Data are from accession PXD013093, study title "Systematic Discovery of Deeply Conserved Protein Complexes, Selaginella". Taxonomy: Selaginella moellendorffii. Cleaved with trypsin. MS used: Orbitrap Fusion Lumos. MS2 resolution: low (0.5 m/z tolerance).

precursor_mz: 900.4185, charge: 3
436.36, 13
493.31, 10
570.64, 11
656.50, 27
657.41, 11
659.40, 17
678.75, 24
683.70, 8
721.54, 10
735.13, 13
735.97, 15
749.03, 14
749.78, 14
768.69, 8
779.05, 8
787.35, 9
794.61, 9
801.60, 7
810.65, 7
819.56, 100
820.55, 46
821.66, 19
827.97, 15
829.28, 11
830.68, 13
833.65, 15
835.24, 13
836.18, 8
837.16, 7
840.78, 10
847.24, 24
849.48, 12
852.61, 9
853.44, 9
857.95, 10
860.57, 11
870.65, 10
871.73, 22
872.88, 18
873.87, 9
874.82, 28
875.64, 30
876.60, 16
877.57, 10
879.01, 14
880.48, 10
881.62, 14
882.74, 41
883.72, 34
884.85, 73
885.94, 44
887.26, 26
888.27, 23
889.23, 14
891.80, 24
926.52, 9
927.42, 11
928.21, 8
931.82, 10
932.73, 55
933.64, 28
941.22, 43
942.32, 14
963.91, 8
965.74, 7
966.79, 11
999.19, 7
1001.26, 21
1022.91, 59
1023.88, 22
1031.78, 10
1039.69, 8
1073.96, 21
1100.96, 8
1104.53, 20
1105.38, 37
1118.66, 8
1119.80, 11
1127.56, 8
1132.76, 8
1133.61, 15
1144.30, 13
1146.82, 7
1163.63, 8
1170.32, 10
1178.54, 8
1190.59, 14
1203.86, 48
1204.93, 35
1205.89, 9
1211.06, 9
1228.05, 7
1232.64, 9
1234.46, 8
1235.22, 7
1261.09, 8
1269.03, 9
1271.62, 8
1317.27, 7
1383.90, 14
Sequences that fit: {"VHEEEGITEDMLLGDVLYYGDSSK": "90%"}
PTMs: none
Formula: C117H179N27O44S
Calculated monoisotopic mass: 2698.2320 Da
Precursor mass error: +0.6 ppm
Matched intensity: 37%
Bond coverage: 11 of 23
Order not shown by the fragments: V1-I7, T8-D10, M11-L12, D21-K24
Labelled peaks: 819.56 -> y7, 884.85 -> b16²⁺, 1022.91 -> b18²⁺, 932.73 -> y8, 1203.86 -> y11, 820.55 -> y7 13C, 941.22 -> b17²⁺, 1204.93 -> y11 13C, 933.64 -> y8 13C, 656.50 -> y6, 1383.90 -> b12, 749.03 -> b13²⁺, 835.24 -> b15²⁺, 436.36 -> y4, 657.41 -> y6 13C, 570.64 -> b10²⁺, 1031.78 -> y9, 493.31 -> y5, 794.61 -> b7, 768.69 -> b14-H2O²⁺, 1132.76 -> b20²⁺, 801.60 -> y7-H2O, 1146.82 -> y10